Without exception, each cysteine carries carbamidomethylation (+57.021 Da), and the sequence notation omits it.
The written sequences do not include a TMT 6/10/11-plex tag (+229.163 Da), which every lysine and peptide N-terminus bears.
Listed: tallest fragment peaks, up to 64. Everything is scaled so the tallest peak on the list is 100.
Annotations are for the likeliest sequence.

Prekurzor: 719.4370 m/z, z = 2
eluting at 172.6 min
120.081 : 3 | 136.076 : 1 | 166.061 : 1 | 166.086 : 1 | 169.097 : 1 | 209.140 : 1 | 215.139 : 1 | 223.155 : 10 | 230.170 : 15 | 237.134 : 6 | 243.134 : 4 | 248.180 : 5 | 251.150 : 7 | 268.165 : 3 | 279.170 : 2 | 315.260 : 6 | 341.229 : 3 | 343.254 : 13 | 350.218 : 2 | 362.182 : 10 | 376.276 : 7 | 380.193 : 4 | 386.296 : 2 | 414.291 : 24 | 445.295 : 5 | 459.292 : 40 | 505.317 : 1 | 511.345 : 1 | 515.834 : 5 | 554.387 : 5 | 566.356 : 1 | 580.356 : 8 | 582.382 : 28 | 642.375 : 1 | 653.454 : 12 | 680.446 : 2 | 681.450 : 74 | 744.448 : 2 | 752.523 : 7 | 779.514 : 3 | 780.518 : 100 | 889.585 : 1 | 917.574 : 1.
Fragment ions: [(120.081, "imm(F)"), (166.086, "y1"), (169.097, "AP internal"), (209.140, "VH-CO internal"), (215.139, "IE-CO internal"), (223.155, "HI-CO internal"), (230.170, "whole tag"), (237.134, "VH internal"), (243.134, "IE internal"), (251.150, "HI internal"), (268.165, "PAV internal"), (279.170, "y2"), (315.260, "a1"), (343.254, "b1"), (350.218, "VHI internal"), (362.182, "HIE-H2O internal"), (380.193, "HIE internal"), (386.296, "a2"), (414.291, "b2"), (459.292, "b7++"), (511.345, "b3"), (515.834, "b8++"), (554.387, "a4"), (580.356, "b9++"), (582.382, "b4"), (653.454, "a5"), (681.450, "b5"), (752.523, "a6"), (780.518, "b6"), (889.585, "a7"), (917.574, "b7")]
Best candidate: IAPAVVHIELF
Assignment confidence: 0.99
PTMs: only the fixed ones
Elemental formula: C67[13C]4H113N14[15N]O16
Theoretical neutral mass: 1436.8594 Da
Measured neutral mass: 1436.859 Da
Peptide ends: one end was not made by the enzyme
Residues the ladder does not order: none

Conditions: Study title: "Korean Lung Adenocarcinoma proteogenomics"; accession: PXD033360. The material is from Homo sapiens. Experimental condition: material: lung tissue; clinical group: never-smoker lung adenocarcinoma without EGFR or ALK alteration; extract: tryptic peptides, high-pH reversed-phase fraction, global proteome; fraction: 14. Proteolysis: trypsin. Acquired on Q Exactive with HCD.